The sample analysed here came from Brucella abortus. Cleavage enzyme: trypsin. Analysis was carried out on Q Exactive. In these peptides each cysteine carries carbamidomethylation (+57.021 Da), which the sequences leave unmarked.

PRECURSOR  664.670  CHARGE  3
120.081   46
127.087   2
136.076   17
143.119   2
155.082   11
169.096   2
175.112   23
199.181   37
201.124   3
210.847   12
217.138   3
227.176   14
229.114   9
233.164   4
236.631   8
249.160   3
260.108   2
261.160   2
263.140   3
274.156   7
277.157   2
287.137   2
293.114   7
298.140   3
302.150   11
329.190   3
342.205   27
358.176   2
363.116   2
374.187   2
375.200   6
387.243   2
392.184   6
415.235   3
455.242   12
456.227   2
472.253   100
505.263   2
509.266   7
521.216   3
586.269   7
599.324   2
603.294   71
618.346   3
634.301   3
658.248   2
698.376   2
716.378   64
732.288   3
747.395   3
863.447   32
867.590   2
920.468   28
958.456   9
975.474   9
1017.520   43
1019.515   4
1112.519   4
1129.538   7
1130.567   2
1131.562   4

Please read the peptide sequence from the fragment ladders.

Converting the precursor at m/z 664.670 (3+) to neutral mass gives 1990.988 Da.

y series, reading in from the C-terminus, initial value water plus a proton (19.018):
y 375.200: +356.182 = a gap, not read here
y 472.253: +97.053 = P
y 603.294: +131.041 = M
y 716.378: +113.084 = L/I
y 863.447: +147.069 = F
y 920.468: +57.021 = G
y 1017.520: +97.052 = P
y 1131.562: +114.042 = N
From the last y ion to the intact peptide (MH+): 860.43 = a gap, not read here

Start at 1.007 (a proton) and follow the b series from the N-terminus:
b2 227.176: +226.169 = possibly L/I + L/I
b3 342.205: +115.029 = D
b5 618.346: +276.141 = a mass that would fit L/I + Y
b6 747.395: +129.049 = E
b8 975.474: +228.079 = a mass that would fit M + P, or N + N

Across the two ladders, b 747.395 to the complement of y 1131.562: 114.05 = N

That gives [226.169 Da]D[276.141 Da]ENNPGFLMP[356.182 Da]; these steps do not settle the rest. L stands for leucine or isoleucine, which have the same mass.

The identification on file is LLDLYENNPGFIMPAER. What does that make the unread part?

226.169 = LL (calculated 226.168)
276.141 = LY (calculated 276.147)
356.182 = AER (calculated 356.181)
The peptide's calculated mass is 1990.982 Da.

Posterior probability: 0.99
Fragment annotation: 120.081 is Imm-F, 127.087 is internal PG-CO, 136.076 is Imm-Y, 155.082 is internal PG, 169.096 is internal PA, 199.181 is a2, 227.176 is b2, 233.164 is internal FI-CO, 236.631 is y4++, 249.160 is internal LY-CO, 261.160 is internal FI, 277.157 is internal LY, 287.137 is y2-NH3, 293.114 is internal YE, 298.140 is internal PAE, 302.150 is y5++, 342.205 is b3, 358.176 is y3-NH3, 375.200 is y3, 392.184 is internal DLY, 415.235 is internal PGFI, 472.253 is y4, 505.263 is internal LDLY, 509.266 is y9++, 586.269 is y5-NH3, 603.294 is y5, 618.346 is b5, 698.376 is y6-H2O, 716.378 is y6, 747.395 is b6, 863.447 is y7, 920.468 is y8, 958.456 is b8-NH3, 975.474 is b8, 1017.520 is y9, 1112.519 is b10-NH3, 1131.562 is y10